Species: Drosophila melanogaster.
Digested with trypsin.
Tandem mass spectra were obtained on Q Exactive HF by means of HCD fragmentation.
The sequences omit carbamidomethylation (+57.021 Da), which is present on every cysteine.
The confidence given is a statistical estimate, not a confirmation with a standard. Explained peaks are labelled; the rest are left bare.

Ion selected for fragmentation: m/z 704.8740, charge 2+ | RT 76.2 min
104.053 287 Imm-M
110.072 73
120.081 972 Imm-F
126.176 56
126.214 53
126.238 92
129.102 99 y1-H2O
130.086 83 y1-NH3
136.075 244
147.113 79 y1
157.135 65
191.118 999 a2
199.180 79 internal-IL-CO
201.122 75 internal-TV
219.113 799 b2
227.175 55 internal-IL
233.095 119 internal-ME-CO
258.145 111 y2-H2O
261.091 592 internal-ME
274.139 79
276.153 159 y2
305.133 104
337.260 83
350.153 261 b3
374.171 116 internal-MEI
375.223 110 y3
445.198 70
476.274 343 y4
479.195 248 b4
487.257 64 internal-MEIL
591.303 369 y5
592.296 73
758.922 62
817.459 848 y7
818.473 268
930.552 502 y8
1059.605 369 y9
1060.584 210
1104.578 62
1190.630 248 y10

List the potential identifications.
AFMEILIDTVEK
Chance of being right: 99%